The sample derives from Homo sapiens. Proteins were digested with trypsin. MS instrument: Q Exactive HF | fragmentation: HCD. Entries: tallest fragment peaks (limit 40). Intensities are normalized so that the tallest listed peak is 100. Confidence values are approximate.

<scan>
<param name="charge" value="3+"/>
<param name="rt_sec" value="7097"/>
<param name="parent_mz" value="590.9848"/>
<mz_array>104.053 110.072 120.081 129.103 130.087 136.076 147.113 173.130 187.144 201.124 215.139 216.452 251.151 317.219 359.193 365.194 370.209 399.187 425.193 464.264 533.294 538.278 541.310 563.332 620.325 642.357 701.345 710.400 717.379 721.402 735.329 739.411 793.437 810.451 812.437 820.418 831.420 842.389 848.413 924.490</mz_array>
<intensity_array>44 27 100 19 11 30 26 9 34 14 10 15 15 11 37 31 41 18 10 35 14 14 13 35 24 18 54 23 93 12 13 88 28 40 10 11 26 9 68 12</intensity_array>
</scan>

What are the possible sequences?
IHACLYFIAPTGHSLK, probability 0.99

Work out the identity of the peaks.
{"110.072": "imm. H", "120.081": "imm. F", "129.103": "y(1)-H2O", "130.087": "y(1)-NH3", "136.076": "imm. Y", "147.113": "y(1)", "173.130": "SL-CO internal", "201.124": "SL internal", "251.151": "b(2)", "370.209": "y(7)++", "425.193": "b(4)", "538.278": "b(5)", "541.310": "y(5)", "642.357": "y(6)", "701.345": "b(6)", "721.402": "y(7)-H2O", "739.411": "y(7)", "810.451": "y(8)", "820.418": "y(15)-H2O++", "848.413": "b(7)"}

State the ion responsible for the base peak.
The identity of the m/z 120.081 peak is imm. F: the immonium ion of phenylalanine.

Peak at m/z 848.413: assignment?
At m/z 848.413 the ion is b(7), which denotes the first 7 residues (IHACLYF), charge 1+.